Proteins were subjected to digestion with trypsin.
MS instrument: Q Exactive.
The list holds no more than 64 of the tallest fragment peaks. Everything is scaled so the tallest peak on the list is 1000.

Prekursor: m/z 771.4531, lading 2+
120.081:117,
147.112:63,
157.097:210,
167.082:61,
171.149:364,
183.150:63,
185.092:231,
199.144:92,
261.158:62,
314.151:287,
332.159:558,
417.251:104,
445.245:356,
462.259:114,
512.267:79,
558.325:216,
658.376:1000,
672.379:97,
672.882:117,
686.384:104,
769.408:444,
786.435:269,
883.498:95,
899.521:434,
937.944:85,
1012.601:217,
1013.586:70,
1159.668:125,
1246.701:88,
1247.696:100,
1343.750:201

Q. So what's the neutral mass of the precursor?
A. The value is 1540.892 Da, the product of (m/z − 1.00728) and 2.

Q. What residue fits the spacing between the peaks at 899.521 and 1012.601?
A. A residue mass of 113.084, that of leucine or isoleucine (L/I), matches the observed gap of 113.080.

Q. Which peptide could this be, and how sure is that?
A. VVPSFLLQPVTVDK
Posterior probability: 0.99
Alternatives: none

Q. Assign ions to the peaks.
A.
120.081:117 Imm-F,
147.112:63 y1,
157.097:210 int. PS-CO,
167.082:61 int. PS-H2O,
171.149:364 a2,
183.150:63 ?,
185.092:231 int. PS,
199.144:92 b2,
261.158:62 int. FL,
314.151:287 int. PSF-H2O,
332.159:558 int. PSF,
417.251:104 ?,
445.245:356 int. PSFL,
462.259:114 y4,
512.267:79 int. PVTVD,
558.325:216 int. PSFLL,
658.376:1000 y6,
672.379:97 y12++,
672.882:117 y12++ 13C,
686.384:104 int. PSFLLQ,
769.408:444 y7-NH3,
786.435:269 y7,
883.498:95 ?,
899.521:434 y8,
937.944:85 ?,
1012.601:217 y9,
1013.586:70 ?,
1159.668:125 y10,
1246.701:88 y11,
1247.696:100 y11 13C,
1343.750:201 y12

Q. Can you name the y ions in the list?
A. y1, y4, y6, y7, y8, y9, y10, y11 and y12.

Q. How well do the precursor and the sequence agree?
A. A theoretical m/z of 771.4505 puts the error at +3.3 ppm.

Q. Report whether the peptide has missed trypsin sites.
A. No missed cleavages.